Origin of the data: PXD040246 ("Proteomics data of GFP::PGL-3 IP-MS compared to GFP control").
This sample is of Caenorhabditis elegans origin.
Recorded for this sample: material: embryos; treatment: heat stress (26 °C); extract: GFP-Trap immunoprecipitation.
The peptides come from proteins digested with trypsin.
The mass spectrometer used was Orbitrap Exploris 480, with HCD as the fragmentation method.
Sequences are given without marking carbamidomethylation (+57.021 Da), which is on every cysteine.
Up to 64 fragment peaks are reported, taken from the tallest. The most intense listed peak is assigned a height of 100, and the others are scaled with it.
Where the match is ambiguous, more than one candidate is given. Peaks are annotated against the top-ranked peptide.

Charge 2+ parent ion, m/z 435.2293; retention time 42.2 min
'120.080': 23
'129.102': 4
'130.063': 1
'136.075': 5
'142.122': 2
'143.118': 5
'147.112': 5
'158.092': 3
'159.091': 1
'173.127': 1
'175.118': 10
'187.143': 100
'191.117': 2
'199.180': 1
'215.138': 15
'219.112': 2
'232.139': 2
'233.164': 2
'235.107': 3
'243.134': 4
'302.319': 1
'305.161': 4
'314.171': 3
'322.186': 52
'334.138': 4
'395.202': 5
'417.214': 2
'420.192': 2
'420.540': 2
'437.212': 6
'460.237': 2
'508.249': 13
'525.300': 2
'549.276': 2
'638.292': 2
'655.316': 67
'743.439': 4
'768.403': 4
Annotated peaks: 175.118 y1 +R | 322.186 y2 +F | 437.212 y3 +D | 508.249 y4 +A | 655.316 y5 +F | 768.403 y6 +L | 215.138 b2 +TL | 158.092 y1-NH3 | 305.161 y2-NH3 | 638.292 y5-NH3 | 187.143 a2 | 191.117 int FA-CO | 219.112 int FA | 334.138 int FAD | 120.080 imm(F)
Match: TLFADFR (prob. 99%)
Elemental formula: C41H60N10O11; Precursor error: -0.3 ppm; Bond coverage: 6 of 6; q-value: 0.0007; Protein: Type VI secretion system protein TssA (CELE_T06D4.1, O16649); Organism: Caenorhabditis elegans; Precursor neutral mass: 868.444 Da